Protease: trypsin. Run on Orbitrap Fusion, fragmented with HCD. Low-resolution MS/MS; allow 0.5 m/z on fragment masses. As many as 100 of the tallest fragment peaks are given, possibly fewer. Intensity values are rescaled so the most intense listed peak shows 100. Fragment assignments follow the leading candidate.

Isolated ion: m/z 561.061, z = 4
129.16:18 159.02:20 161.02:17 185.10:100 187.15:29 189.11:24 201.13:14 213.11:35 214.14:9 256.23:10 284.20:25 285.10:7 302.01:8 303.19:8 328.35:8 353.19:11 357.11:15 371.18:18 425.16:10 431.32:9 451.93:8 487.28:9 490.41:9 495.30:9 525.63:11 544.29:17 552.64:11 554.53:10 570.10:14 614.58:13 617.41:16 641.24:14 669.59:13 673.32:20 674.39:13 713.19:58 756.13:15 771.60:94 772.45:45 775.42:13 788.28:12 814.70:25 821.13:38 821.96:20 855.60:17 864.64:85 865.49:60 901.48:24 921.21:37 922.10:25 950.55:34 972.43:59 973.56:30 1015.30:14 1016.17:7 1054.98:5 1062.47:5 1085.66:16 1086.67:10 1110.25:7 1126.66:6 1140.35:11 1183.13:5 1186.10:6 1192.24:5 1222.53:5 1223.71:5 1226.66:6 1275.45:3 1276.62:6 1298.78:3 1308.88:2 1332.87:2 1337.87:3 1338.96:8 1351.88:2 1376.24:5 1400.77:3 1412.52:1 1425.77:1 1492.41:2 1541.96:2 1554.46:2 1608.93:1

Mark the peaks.
431.32 = y3; 544.29 = y4; 673.32 = y5; 788.28 = y6; 901.48 = y7; 972.43 = y8; 1085.66 = y9; 1222.53 = y10; 1337.87 = y11; 669.59 = y11^2; 771.60 = y13^2; 821.13 = y14^2; 864.64 = y15^2; 921.21 = y16^2; 614.58 = y16^3; 1015.30 = y18^2; 213.11 = b2; 855.60 = y15-H2O^2; 1062.47 = y19-H2O^2; 185.10 = a2; 973.56 = y8 M+1; 1086.67 = y9 M+1

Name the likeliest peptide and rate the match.
VISTLSVGFDHLALDEIKQR (prob. 99%)

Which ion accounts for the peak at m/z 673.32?
m/z 673.32 represents y5, namely the last 5 residues (EIKQR), charge 1+.

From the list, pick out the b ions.
b2.

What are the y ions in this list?
y3, y4, y5, y6, y7, y8, y9, y10, y11, y13, y14, y15, y16 and y18.